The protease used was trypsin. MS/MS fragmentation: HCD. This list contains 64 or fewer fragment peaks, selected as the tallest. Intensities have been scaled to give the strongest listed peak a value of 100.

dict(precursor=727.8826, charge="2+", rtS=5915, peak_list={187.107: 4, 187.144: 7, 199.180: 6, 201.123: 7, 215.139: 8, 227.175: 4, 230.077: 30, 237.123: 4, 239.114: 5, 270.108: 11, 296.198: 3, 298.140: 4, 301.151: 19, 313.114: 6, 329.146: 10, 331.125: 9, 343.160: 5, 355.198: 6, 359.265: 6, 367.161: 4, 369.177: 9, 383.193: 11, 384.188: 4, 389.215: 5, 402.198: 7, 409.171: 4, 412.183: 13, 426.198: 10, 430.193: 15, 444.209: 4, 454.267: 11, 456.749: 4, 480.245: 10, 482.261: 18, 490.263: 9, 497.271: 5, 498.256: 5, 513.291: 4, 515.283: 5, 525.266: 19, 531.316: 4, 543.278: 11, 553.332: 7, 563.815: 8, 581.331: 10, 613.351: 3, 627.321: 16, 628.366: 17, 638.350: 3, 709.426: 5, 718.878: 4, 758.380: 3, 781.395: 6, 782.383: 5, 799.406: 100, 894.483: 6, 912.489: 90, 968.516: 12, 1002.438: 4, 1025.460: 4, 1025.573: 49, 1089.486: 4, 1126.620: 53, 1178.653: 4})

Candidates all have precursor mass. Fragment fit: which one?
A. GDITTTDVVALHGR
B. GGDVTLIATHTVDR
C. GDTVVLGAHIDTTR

The answer is B. Match counts for b and y ions: 0 for A, 15 for B and 1 for C.

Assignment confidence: near certain, 99%
Matched peaks: 187.144 (internal TL-CO), 199.180 (internal LI-CO), 201.123 (internal VT), 215.139 (internal TL), 227.175 (internal LI), 230.077 (b3), 239.114 (internal TH), 301.151 (a4), 329.146 (b4), 389.215 (y3), 402.198 (a5), 412.183 (b5-H2O), 430.193 (b5), 456.749 (y8++), 490.263 (y4), 513.291 (y9++), 515.283 (a6), 525.266 (b6-H2O), 543.278 (b6), 563.815 (y10++), 613.351 (y11++), 627.321 (y5), 638.350 (b7-H2O), 718.878 (precursor-H2O++), 781.395 (y7-H2O), 782.383 (y7-NH3), 799.406 (y7), 894.483 (y8-H2O), 912.489 (y8), 1025.573 (y9), 1126.620 (y10)